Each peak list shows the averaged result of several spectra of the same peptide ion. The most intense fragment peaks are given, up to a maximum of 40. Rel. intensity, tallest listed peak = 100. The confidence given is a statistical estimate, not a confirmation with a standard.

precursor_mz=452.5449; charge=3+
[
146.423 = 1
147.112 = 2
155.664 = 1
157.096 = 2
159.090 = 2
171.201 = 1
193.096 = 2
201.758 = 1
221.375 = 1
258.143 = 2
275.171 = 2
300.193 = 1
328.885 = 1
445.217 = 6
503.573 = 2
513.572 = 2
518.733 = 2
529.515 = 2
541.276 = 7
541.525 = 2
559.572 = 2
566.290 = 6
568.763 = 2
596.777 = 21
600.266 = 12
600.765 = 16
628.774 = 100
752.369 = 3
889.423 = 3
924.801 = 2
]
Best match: VGYM[Oxidation]HWYQQK - 99%
Calculated monoisotopic mass: 1354.6128 Da
Explained intensity: 85%
Stretches of unproven order: Y7-Q8
Peak assignments:
[
146.423 = 1 ?
147.112 = 2 y1
155.664 = 1 ?
157.096 = 2 b2
159.090 = 2 Imm-W
171.201 = 1 ?
193.096 = 2 ?
201.758 = 1 ?
221.375 = 1 ?
258.143 = 2 y2-NH3
275.171 = 2 y2
300.193 = 1 ?
328.885 = 1 ?
445.217 = 6 y6^2
503.573 = 2 ?
513.572 = 2 ?
518.733 = 2 y7^2
529.515 = 2 ?
541.276 = 7 ?
541.525 = 2 ?
559.572 = 2 ?
566.290 = 6 y4
568.763 = 2 ?
596.777 = 21 y9-CH4SO^2
600.266 = 12 y8^2
600.765 = 16 y8^2 13C
628.774 = 100 y9^2
752.369 = 3 y5
889.423 = 3 y6
924.801 = 2 ?
]

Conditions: Note that fragmentation was by HCD.